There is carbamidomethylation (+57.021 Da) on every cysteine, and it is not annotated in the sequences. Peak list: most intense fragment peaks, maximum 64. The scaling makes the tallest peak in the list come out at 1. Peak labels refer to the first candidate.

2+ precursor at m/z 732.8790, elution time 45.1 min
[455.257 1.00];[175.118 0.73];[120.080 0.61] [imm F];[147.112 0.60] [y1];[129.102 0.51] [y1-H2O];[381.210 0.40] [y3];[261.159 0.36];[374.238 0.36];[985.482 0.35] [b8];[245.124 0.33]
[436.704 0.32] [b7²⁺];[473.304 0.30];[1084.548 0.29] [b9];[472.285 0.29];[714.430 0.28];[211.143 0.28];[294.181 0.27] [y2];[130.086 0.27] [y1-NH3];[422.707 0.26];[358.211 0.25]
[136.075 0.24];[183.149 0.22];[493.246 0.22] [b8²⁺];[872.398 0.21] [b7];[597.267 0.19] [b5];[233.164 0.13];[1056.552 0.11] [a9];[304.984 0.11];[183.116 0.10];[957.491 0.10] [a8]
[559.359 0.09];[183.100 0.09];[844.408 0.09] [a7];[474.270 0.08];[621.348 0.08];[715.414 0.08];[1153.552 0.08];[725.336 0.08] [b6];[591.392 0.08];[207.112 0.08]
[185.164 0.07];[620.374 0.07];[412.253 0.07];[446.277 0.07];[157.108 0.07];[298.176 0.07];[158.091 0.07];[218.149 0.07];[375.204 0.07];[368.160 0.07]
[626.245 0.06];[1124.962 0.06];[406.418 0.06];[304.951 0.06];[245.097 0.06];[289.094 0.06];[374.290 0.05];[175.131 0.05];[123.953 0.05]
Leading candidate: RTHSDQFLVSFK - confident
Chemical formula: C66H101N19O19; Precursor mass error: -5.9 ppm; Organism: Mus musculus; Precursor neutral mass: 1463.743 Da

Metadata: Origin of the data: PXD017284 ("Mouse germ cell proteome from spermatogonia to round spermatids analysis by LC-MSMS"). The sample material stems from Mus musculus. Sample conditions: material: male germ cells; fraction: fraction 5. Digestion enzyme: trypsin. Mass spectrometer Q Exactive HF, fragmentation HCD.